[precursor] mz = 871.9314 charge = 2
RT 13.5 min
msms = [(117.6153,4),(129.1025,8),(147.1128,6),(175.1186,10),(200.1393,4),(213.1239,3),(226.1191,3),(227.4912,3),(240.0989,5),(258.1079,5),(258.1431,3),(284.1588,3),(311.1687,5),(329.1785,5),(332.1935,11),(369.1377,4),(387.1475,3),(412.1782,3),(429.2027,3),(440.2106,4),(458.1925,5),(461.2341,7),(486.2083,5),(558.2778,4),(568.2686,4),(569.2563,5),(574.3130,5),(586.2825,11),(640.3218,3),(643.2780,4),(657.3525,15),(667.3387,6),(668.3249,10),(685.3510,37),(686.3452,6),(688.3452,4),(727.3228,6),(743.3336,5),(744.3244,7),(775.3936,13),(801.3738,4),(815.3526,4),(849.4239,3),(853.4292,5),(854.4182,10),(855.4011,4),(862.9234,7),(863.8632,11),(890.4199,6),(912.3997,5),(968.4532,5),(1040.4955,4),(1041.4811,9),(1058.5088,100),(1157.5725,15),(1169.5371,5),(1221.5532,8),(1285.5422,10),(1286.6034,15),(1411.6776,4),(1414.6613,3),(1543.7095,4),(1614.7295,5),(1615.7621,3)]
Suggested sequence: KAEQEVPADSNLEGQK
How sure: 0.99
Close rivals: none close
Precursor mass error: -0.0 ppm | Protein: Serpin family B member 12 (SERPINB12, E1BDF5) | Species: Bos taurus | Measured neutral mass: 1741.848 Da | Order taken from the database: P7-A8, S10-N11, G14-Q15
Matched peaks: {"y1-H2O": 129.1025, "y1": 147.1128, "b2": 200.1393, "internal-EQ-H2O": 240.0989, "internal-EQ": 258.1079, "y2-NH3": 258.1431, "b3-H2O": 311.1687, "b3": 329.1785, "y3": 332.1935, "internal-EQE-H2O": 369.1377, "internal-EQE": 387.1475, "b4-NH3": 440.2106, "y4": 461.2341, "b5-H2O": 568.2686, "b5-NH3": 569.2563, "y5": 574.3130, "b5": 586.2825, "a6": 657.3525, "b6-H2O": 667.3387, "b6-NH3": 668.3249, "b6": 685.3510, "y7": 775.3936, "b8": 853.4292, "precursor-H2O^2": 862.9234, "y8": 890.4199, "b9": 968.4532, "y10-H2O": 1040.4955, "y10-NH3": 1041.4811, "y10": 1058.5088, "y11": 1157.5725, "b11": 1169.5371, "y12": 1286.6034, "b13": 1411.6776, "y13": 1414.6613, "y14": 1543.7095, "y15": 1614.7295}

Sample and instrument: organism=Bos taurus. Conditions of this sample: strain: Holstein; material: rumen epithelium. Protein cleavage by trypsin. How were the spectra acquired? On Q Exactive HF, using HCD.